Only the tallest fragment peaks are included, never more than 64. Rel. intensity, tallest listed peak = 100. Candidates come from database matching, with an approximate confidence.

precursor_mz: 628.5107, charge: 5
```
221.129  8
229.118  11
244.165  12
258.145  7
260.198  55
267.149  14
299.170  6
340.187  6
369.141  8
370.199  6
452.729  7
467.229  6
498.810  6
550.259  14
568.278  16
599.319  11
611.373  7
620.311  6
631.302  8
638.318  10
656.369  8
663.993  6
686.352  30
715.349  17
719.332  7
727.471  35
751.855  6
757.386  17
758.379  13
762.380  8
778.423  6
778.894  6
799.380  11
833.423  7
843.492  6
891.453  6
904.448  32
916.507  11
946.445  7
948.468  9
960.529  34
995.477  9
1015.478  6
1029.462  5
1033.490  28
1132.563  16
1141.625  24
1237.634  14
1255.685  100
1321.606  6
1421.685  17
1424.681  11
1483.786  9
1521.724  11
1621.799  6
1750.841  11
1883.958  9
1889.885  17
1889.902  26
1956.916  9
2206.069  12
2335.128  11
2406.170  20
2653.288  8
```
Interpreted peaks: 260.198 [y2+ +LK], 599.319 [y5+ +HSD], 686.352 [y6+ +S], 757.386 [y7+ +A], 904.448 [y8+ +F], 452.729 [y8++], 1033.490 [y9+ +E], 1132.563 [y10+ +V], 2335.128 [y21+], 2406.170 [y22+ +A], 1015.478 [y9-H2O+], 369.141 [b4-NH3+], 467.229 [b5-H2O+], 568.278 [b6-H2O+], 715.349 [b7-H2O+], 1889.885 [b18-H2O+], 995.477 [b19-NH3++]
Leading candidate: QAGEVTFADAHRPNLNEGVVEFASHSDLK
Estimated probability: 0.90
PTMs: none
Molecular formula: C136H208N40O46
Precursor error: +0.2 ppm
Share of listed intensity explained: 34%
Bonds covered: 9 of 28
Protein match: Serine/arginine-rich splicing factor 5 (srsf5b, Q6DHJ0)
Protein's organism: Danio rerio
Measured neutral mass: 3137.517 Da
Order not shown by the fragments: Q1-F7, D9-V19, H25-D27, L28-K29

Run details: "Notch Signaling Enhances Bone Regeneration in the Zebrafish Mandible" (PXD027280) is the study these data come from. The sample analysed here came from Danio rerio. Homogenized mandible tissue protein (200 µg) digested by FASP with LysC and trypsin, C18 desalted; nanoUPLC 180 min reversed-phase gradient on Q Exactive HF, positive ESI, Top15 data-dependent HCD. Sample conditions: material: regenerating mandible tissue. The digesting enzyme was trypsin. Run on Q Exactive HF. Fragment m/z values are singly charged equivalents where a charge could be assigned, and as recorded otherwise.